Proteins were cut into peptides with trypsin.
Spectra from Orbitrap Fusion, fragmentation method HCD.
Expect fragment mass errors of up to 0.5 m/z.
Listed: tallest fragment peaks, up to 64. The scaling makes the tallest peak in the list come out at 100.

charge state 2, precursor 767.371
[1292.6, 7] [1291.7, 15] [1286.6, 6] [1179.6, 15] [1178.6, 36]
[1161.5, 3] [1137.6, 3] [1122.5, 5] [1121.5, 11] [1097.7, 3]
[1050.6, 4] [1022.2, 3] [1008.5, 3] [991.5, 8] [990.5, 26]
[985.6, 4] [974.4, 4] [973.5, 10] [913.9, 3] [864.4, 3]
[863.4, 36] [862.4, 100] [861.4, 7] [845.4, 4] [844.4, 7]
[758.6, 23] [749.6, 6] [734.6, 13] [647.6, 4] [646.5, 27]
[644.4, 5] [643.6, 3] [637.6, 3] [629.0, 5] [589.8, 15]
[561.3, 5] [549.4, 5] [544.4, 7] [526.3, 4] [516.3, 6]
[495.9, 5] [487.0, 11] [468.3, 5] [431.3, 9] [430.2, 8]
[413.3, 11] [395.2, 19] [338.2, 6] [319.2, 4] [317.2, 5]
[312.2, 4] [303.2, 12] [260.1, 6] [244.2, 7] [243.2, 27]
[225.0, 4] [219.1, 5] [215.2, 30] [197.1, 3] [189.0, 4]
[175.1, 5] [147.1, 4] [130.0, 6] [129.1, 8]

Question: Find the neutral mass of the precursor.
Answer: Take the m/z, subtract 1.00728, multiply what remains by 2, and you get 1532.727 Da.

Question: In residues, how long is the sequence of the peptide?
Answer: 13 residues.

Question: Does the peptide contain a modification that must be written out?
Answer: No, nothing to report.

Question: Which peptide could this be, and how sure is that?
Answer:
1. EILGMQPSEMDRK | very strong, 99%

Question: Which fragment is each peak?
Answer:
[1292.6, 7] [y11 isotope] [1291.7, 15] [y11] [1286.6, 6] [n/a] [1179.6, 15] [y10 isotope] [1178.6, 36] [y10]
[1161.5, 3] [y10-NH3] [1137.6, 3] [n/a] [1122.5, 5] [y9 isotope] [1121.5, 11] [y9] [1097.7, 3] [n/a]
[1050.6, 4] [n/a] [1022.2, 3] [n/a] [1008.5, 3] [n/a] [991.5, 8] [y8 isotope] [990.5, 26] [y8]
[985.6, 4] [b9] [974.4, 4] [y8-NH3 isotope] [973.5, 10] [y8-NH3] [913.9, 3] [n/a] [864.4, 3] [n/a]
[863.4, 36] [y7 isotope] [862.4, 100] [y7] [861.4, 7] [n/a] [845.4, 4] [n/a] [844.4, 7] [y7-H2O]
[758.6, 23] [precursor-H2O++] [749.6, 6] [n/a] [734.6, 13] [n/a] [647.6, 4] [n/a] [646.5, 27] [y11++]
[644.4, 5] [a6] [643.6, 3] [n/a] [637.6, 3] [n/a] [629.0, 5] [n/a] [589.8, 15] [y10++]
[561.3, 5] [y9++] [549.4, 5] [y4] [544.4, 7] [b5] [526.3, 4] [b5-H2O] [516.3, 6] [a5]
[495.9, 5] [y8++] [487.0, 11] [y8-H2O++] [468.3, 5] [n/a] [431.3, 9] [n/a] [430.2, 8] [n/a]
[413.3, 11] [b4] [395.2, 19] [b4-H2O] [338.2, 6] [b3-H2O] [319.2, 4] [n/a] [317.2, 5] [n/a]
[312.2, 4] [n/a] [303.2, 12] [y2] [260.1, 6] [n/a] [244.2, 7] [n/a] [243.2, 27] [b2]
[225.0, 4] [n/a] [219.1, 5] [n/a] [215.2, 30] [a2] [197.1, 3] [n/a] [189.0, 4] [n/a]
[175.1, 5] [n/a] [147.1, 4] [y1] [130.0, 6] [n/a] [129.1, 8] [y1-H2O]

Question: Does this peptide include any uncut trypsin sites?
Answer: 1 skipped, after R12.

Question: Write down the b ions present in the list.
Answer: b2, b4, b5 and b9.

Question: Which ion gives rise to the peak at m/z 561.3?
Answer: m/z 561.3 represents y9++, namely the last 9 residues (MQPSEMDRK), charge 2+.

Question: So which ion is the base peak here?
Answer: The annotation at m/z 862.4 is y7, which stands for the last 7 residues (PSEMDRK), charge 1+.